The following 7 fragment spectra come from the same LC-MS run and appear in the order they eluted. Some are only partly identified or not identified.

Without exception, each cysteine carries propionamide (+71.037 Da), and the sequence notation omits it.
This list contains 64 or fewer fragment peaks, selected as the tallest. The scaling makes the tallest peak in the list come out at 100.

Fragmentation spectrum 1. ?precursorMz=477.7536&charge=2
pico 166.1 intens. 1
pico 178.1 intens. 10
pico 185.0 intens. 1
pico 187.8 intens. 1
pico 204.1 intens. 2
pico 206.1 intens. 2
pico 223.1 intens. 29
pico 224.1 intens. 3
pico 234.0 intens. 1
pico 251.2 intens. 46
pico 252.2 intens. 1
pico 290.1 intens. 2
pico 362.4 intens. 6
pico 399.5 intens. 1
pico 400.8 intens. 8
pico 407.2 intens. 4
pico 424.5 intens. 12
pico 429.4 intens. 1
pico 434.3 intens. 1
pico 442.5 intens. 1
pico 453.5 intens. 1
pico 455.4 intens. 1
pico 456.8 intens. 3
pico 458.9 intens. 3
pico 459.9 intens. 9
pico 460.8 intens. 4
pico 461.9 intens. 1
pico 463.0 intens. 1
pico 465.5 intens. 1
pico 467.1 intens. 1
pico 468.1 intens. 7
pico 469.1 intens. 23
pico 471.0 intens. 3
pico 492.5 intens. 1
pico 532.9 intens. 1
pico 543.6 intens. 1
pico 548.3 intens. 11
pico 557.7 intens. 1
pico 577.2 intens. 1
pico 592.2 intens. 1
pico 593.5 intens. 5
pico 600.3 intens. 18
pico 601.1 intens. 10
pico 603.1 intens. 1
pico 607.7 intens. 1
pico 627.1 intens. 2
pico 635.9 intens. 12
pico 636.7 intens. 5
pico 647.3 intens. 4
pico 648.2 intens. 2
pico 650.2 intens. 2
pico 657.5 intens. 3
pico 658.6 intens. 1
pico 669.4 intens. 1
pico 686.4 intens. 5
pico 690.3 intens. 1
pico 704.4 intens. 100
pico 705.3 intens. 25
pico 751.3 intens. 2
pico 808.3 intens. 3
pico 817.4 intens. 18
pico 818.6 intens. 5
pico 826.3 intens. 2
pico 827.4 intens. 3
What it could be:
  HIGVGEGTGK (confidence 99%)
Order not fixed by the main ion series: G5-E6
Ion assignments: {"204.1": "y2", "223.1": "a2", "251.2": "b2", "290.1": "b3-H2O", "362.4": "y4", "407.2": "b4", "469.1": "precursor-H2O++", "548.3": "y6", "647.3": "y7", "648.2": "y7 M+1", "650.2": "b7", "686.4": "y8-H2O", "704.4": "y8", "705.3": "y8 M+1", "751.3": "b8", "808.3": "b9", "817.4": "y9", "818.6": "y9 M+1"}

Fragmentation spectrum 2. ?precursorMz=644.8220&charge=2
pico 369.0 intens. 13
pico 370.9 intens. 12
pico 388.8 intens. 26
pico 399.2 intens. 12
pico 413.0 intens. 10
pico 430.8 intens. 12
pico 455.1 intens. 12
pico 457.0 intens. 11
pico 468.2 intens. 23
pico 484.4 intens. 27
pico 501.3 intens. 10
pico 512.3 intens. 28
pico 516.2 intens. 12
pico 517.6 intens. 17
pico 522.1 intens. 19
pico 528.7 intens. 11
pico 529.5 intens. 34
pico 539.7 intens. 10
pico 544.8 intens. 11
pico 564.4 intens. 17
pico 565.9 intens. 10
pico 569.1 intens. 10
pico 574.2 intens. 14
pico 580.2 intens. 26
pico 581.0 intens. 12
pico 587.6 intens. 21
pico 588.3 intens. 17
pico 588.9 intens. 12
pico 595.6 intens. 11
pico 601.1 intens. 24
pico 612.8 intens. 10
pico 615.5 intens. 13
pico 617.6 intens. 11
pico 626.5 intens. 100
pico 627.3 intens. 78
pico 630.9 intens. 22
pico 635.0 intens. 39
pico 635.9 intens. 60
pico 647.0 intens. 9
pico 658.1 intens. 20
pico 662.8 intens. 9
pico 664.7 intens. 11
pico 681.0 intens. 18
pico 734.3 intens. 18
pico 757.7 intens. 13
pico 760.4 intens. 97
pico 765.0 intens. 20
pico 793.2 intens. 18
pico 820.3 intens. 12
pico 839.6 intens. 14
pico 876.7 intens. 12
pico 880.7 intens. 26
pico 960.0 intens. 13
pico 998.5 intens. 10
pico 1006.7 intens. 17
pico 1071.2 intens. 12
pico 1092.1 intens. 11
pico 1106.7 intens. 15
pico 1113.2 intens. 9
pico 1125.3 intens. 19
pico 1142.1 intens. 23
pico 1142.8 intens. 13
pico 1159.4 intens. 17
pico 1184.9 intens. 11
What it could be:
  LSDNVENQIEK (confidence 99%)
Order not fixed by the main ion series: S2-V5, N7-E10
Ion assignments: {"413.0": "b4-NH3", "588.3": "y10++", "635.9": "precursor-H2O++", "658.1": "b6", "760.4": "y6", "1125.3": "b10-NH3", "1142.1": "b10"}

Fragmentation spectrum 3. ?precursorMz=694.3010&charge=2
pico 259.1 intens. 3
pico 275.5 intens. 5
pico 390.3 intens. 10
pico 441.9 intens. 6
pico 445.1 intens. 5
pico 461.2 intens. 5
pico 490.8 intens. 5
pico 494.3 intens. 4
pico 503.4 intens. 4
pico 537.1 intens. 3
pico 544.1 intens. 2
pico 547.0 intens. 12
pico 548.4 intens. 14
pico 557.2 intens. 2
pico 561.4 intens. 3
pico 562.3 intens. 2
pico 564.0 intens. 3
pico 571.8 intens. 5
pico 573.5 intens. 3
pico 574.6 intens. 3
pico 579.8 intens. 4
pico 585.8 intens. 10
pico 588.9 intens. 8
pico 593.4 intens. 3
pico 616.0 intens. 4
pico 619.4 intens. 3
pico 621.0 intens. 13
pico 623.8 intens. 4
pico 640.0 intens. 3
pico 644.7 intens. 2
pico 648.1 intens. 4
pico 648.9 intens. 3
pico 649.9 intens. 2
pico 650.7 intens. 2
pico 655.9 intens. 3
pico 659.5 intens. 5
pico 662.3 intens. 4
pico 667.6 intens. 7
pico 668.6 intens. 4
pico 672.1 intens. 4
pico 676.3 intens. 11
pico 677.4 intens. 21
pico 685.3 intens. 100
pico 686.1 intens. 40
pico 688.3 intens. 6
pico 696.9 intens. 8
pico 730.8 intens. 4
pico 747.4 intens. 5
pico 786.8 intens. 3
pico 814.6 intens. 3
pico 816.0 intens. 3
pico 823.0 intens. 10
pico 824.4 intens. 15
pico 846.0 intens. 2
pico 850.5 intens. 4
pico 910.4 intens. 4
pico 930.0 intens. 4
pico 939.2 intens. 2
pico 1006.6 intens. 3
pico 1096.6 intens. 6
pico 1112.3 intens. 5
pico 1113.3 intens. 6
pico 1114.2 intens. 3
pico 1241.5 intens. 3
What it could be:
  QFGGCFESADQK (confidence 99%)
Order not fixed by the main ion series: Q1-C5, A9-Q11
Ion assignments: {"259.1": "b2-NH3", "390.3": "y3 or b4", "461.2": "y4", "548.4": "y5", "677.4": "y6", "685.3": "precursor-H2O++", "824.4": "y7", "910.4": "b8-NH3", "1241.5": "b11"}

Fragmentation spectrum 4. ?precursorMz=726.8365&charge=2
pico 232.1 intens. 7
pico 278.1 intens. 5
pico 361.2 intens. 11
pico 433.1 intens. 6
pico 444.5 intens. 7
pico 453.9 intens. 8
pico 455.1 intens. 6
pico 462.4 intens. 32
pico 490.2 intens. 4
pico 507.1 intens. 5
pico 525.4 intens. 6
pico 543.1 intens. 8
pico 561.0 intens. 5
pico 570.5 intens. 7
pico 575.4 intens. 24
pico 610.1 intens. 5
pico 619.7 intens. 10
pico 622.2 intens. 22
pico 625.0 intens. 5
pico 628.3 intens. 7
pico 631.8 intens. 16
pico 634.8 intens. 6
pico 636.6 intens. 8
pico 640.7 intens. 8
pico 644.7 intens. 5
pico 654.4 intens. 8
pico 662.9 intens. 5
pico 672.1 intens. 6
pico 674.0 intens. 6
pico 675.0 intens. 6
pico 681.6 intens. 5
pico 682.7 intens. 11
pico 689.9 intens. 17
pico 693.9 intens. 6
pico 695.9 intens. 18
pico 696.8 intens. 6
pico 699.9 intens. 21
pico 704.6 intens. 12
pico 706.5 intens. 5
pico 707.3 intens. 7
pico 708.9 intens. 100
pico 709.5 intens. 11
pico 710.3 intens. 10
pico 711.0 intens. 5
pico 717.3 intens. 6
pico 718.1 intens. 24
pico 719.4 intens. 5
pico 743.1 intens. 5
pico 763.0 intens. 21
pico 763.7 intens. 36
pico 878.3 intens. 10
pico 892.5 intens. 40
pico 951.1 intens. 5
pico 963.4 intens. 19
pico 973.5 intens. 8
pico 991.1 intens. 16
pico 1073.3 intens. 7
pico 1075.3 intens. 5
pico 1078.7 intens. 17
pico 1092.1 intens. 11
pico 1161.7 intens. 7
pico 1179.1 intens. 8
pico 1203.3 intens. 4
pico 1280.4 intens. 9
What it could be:
  ATTTDAEGMITEGR (confidence 99%)
Order not fixed by the main ion series: A1-T2, T3-D5, G13-R14
Ion assignments: {"232.1": "y2", "361.2": "y3", "462.4": "y4", "490.2": "b5", "543.1": "b6-H2O", "575.4": "y5", "631.8": "y12-H2O++", "640.7": "y12++", "672.1": "b7-H2O", "706.5": "y6", "763.7": "y7", "878.3": "b9", "892.5": "y8", "963.4": "y9", "973.5": "b10-H2O", "1280.4": "y12"}

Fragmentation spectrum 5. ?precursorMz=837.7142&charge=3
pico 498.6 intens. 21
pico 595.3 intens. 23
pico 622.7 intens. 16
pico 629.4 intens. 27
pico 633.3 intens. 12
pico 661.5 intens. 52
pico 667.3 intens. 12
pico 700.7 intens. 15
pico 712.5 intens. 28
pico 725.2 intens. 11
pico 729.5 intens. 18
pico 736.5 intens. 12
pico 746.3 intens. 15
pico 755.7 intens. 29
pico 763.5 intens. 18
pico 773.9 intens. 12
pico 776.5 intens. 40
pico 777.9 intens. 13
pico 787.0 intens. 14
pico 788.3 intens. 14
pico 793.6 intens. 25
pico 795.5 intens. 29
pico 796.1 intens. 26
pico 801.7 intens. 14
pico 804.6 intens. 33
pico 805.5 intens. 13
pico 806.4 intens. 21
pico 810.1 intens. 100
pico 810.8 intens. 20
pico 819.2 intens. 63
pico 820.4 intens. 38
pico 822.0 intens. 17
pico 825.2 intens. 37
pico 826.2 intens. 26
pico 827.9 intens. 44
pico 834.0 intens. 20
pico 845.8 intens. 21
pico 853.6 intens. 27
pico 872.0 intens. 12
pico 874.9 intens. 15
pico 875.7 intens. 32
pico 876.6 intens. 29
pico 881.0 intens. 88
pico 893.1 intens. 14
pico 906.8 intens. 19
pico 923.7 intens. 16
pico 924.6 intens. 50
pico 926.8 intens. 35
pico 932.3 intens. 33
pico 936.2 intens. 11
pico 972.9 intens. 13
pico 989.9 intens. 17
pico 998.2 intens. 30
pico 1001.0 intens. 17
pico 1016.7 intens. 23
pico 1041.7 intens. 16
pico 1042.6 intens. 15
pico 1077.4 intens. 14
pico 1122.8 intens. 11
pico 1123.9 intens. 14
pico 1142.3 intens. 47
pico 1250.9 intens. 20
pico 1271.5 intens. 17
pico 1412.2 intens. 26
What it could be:
  QVMASM[Oxidation]SAAPAEAPSCACGDKVTK (confidence 65%)
  QVM[Oxidation]ASMSAAPAEAPSCACGDKVTK (confidence 25%)
Same sequence; the site is what is uncertain.
Ion assignments, taking the likeliest candidate: {"629.4": "y6-H2O", "661.5": "y12++", "810.1": "y15++", "845.8": "y16++ or b17++", "881.0": "y17++", "924.6": "y18++", "998.2": "y19++", "1041.7": "y20++", "1077.4": "y21++", "1142.3": "y22++"}

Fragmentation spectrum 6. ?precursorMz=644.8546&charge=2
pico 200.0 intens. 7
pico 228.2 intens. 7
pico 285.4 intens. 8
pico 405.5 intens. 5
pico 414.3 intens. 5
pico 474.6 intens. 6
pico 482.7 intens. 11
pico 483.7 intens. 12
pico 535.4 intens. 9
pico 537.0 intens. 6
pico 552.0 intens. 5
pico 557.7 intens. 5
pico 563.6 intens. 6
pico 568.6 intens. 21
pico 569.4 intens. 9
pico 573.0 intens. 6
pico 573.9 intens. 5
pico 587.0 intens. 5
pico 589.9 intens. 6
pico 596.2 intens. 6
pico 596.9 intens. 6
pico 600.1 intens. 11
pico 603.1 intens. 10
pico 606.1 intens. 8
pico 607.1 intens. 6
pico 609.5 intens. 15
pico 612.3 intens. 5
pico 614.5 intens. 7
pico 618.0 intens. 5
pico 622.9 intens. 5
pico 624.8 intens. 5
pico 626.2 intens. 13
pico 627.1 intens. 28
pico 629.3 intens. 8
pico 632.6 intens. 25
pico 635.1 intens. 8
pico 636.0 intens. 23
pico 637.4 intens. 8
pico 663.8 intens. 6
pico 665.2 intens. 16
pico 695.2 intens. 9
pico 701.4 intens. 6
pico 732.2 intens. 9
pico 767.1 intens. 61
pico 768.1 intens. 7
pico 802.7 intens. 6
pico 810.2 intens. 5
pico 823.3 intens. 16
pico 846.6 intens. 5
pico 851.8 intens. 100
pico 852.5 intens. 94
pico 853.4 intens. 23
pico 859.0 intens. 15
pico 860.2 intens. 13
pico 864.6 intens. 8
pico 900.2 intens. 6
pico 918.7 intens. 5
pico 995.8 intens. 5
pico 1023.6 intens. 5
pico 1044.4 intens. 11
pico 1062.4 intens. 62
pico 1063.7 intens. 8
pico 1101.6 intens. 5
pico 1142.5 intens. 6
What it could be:
  IISENETLLEK (confidence 90%)
Order not fixed by the main ion series: S3-N5, T7-L8, L9-E10
Ion assignments: {"603.1": "y5", "636.0": "precursor-H2O++", "732.2": "y6", "900.2": "b8", "1044.4": "y9-H2O", "1062.4": "y9", "1142.5": "b10"}

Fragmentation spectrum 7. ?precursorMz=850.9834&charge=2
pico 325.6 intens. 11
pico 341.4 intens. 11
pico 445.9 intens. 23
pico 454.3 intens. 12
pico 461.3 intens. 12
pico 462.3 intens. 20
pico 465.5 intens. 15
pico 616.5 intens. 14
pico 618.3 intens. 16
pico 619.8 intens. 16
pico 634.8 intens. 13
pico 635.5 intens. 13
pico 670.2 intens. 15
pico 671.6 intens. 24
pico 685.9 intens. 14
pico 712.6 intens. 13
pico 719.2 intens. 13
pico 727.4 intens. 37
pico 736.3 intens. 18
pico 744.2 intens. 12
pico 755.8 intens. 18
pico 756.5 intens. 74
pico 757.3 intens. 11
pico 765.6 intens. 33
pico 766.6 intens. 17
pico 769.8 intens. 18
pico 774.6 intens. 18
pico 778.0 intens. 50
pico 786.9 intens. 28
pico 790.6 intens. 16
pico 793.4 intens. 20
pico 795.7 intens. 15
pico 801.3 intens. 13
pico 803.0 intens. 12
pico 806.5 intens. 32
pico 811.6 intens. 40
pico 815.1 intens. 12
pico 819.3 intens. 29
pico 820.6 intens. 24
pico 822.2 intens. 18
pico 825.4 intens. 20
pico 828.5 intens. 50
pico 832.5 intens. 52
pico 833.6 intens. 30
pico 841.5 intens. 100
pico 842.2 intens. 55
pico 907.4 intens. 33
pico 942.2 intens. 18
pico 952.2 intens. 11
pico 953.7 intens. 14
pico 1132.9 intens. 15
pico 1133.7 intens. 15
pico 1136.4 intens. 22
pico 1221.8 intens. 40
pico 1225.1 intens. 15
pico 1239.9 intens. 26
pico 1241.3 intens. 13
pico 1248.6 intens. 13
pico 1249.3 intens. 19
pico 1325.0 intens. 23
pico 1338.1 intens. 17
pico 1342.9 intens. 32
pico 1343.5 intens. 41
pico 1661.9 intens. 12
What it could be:
  TKEPIEIAASKAPAFK (confidence 99%)
Order not fixed by the main ion series: T1-E3, P4-I5, E6-I7, S10-A12, P13-F15
Ion assignments: {"341.4": "b3-H2O", "445.9": "y9++", "462.3": "y4", "778.0": "b15++", "793.4": "b7-H2O", "811.6": "b7", "819.3": "y8", "841.5": "precursor-H2O++", "953.7": "b9", "1132.9": "y11", "1221.8": "b12-H2O", "1239.9": "b12", "1342.9": "y13"}

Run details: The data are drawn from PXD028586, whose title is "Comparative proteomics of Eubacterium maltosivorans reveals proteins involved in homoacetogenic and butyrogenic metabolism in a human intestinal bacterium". Sample: Eubacterium maltosivorans. Eubacterium maltosivorans, a human intestinal acetogen, was grown on lactate plus acetate, on H2/CO2, or on glucose to find proteins involved in lactate use and in the Wood-Ljungdahl pathway. Cell proteomes from each growth condition (three biological replicates each) were compared. Cells harvested at late exponential phase; in-stage-tip preparation with DTT reduction, acrylamide alkylation, on-tip trypsin digestion on C18 membranes; nanoLC-MS/MS on an LTQ-Orbitrap XL. Conditions of this sample: material: cells; time: late exponential phase. Proteins were subjected to digestion with trypsin. Precursors were fragmented using CID. The fragment scans are low resolution (about ±0.5 m/z).